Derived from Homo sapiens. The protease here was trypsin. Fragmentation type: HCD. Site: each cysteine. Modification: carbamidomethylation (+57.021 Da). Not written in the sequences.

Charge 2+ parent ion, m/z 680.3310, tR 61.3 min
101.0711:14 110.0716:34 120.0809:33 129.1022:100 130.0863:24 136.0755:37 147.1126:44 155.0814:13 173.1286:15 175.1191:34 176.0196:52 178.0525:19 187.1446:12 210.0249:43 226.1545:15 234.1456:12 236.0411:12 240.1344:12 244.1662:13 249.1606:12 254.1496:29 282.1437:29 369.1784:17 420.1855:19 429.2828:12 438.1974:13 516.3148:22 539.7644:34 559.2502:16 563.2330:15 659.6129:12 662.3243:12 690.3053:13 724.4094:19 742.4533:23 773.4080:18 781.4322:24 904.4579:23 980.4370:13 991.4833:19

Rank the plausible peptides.
(pyro)-QGISSMQESGPKK
Match confidence: confident

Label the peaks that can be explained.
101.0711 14 Q immonium
110.0716 34 unknown
120.0809 33 unknown
129.1022 100 y1-H2O
130.0863 24 y1-NH3
136.0755 37 unknown
147.1126 44 y1
155.0814 13 unknown
173.1286 15 unknown
175.1191 34 unknown
176.0196 52 unknown
178.0525 19 unknown
187.1446 12 unknown
210.0249 43 unknown
226.1545 15 unknown
234.1456 12 unknown
236.0411 12 unknown
240.1344 12 unknown
244.1662 13 unknown
249.1606 12 unknown
254.1496 29 a3
282.1437 29 b3
369.1784 17 b4
420.1855 19 unknown
429.2828 12 y4
438.1974 13 b5-H2O
516.3148 22 y5
539.7644 34 y10^2
559.2502 16 unknown
563.2330 15 unknown
659.6129 12 unknown
662.3243 12 unknown
690.3053 13 unknown
724.4094 19 unknown
742.4533 23 unknown
773.4080 18 y7
781.4322 24 unknown
904.4579 23 y8
980.4370 13 unknown
991.4833 19 y9

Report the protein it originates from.
Transcription initiation factor IIE subunit beta (GTF2E2, P29084), residues 240 to 252.